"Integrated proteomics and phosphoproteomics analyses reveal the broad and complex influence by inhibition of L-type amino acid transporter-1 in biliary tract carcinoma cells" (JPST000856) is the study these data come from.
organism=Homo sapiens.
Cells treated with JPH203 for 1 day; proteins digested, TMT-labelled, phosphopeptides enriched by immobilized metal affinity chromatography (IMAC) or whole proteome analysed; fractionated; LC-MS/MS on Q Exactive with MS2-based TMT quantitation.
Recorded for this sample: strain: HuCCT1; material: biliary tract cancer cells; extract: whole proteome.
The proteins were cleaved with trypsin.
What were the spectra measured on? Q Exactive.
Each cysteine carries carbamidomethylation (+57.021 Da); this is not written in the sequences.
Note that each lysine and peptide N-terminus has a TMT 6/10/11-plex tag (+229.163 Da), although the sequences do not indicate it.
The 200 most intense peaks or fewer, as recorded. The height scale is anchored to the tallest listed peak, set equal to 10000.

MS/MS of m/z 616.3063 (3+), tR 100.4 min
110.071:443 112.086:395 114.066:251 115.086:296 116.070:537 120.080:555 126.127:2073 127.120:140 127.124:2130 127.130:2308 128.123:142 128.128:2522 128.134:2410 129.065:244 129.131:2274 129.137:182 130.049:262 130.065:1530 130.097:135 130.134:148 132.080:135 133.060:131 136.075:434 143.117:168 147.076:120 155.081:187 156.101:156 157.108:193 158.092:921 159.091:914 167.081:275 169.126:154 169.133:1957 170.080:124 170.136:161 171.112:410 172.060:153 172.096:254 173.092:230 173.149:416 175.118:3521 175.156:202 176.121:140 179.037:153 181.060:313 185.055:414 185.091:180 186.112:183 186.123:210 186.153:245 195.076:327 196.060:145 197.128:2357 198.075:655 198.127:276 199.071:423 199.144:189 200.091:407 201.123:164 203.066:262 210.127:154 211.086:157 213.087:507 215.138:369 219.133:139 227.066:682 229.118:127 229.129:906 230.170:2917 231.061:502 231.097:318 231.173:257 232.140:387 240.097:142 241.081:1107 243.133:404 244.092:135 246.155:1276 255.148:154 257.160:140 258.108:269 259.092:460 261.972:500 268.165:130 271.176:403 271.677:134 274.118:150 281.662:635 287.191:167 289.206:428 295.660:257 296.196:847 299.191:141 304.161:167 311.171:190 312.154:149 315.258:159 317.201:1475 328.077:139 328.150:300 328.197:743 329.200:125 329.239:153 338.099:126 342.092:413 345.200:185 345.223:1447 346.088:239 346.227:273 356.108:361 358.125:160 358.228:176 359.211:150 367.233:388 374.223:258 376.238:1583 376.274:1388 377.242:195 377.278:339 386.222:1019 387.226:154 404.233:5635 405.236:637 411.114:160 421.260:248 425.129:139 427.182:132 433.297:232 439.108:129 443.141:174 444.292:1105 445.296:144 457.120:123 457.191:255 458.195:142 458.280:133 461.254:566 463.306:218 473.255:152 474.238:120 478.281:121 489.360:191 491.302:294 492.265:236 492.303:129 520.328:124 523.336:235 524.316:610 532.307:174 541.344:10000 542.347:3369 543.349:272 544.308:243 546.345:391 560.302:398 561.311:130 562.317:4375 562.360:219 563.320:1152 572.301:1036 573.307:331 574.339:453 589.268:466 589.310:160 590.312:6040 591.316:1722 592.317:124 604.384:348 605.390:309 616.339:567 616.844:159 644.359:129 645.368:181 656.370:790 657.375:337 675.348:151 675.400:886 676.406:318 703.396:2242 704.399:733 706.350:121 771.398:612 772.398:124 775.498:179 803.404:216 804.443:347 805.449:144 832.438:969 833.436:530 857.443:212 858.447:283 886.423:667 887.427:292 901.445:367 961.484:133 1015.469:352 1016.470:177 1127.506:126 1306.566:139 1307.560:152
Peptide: SSWLEEDDDPVVAR
Chance of being right: 99%
Molecular formula: C77[13C]4H124N19[15N]O29; Theoretical neutral mass: 1845.8948 Da; Precursor error: +1.2 ppm; Explained intensity: 75%; Bond coverage: 13 of 13; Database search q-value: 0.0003; Neutral mass: 1845.897 Da
Fragment annotation: 175.118 y1 +R; 246.155 y2 +A; 345.223 y3 +V; 444.292 y4 +V; 541.344 y5 +P; 271.176 y5^2; 656.370 y6 +D; 771.398 y7 +D; 886.423 y8 +D; 1015.469 y9 +E; 317.201 b1 +S; 404.233 b2 +S; 590.312 b3 +W; 703.396 b4 +L; 832.438 b5 +E; 961.484 b6 +E; 1306.566 b9 +DDD; 157.108 y1-H2O; 158.092 y1-NH3; 229.129 y2-NH3; 328.197 y3-NH3; 524.316 y5-NH3; 386.222 b2-H2O; 572.301 b3-H2O; 289.206 a1; 376.238 a2; 562.317 a3; 675.400 a4; 804.443 a5; 143.117 internal VA-CO; 169.133 internal PV-CO; 171.112 internal VA; 185.091 internal DP-CO; 197.128 internal PV; 199.144 internal VV; 203.066 internal DD-CO; 213.087 internal DP; 215.138 internal LE-CO; 231.061 internal DD; 231.097 internal EE-CO; 241.081 internal EE-H2O; 243.133 internal LE; 259.092 internal EE; 274.118 internal SW; 296.196 internal PVV; 312.154 internal DPV; 346.088 internal DDD; 367.233 internal PVVA; 427.182 internal DDPV; 443.141 internal DDDP; 112.086 R-NH3 immonium; 159.091 W immonium; 230.170 tag ion; 126.127 reporter; 127.120 reporter; 127.124 reporter; 127.130 reporter; 128.123 reporter; 128.128 reporter; 128.134 reporter; 129.131 reporter; 129.137 reporter; 130.134 reporter; 170.136 internal PV-CO M+1; 176.121 y1 M+1; 231.173 tag ion M+1; 271.677 y5^2 M+1; 329.200 y3-NH3 M+1; 346.227 y3 M+1; 377.242 a2 M+1; 387.226 b2-H2O M+1; 405.236 b2 M+1; 445.296 y4 M+1; 542.347 y5 M+1; 543.349 y5 M+2; 563.320 a3 M+1; 573.307 b3-H2O M+1; 591.316 b3 M+1; 592.317 b3 M+2; 657.375 y6 M+1; 676.406 a4 M+1; 704.399 b4 M+1; 772.398 y7 M+1; 805.449 a5 M+1; 833.436 b5 M+1; 887.427 y8 M+1; 1016.470 y9 M+1; 1307.560 b9 M+1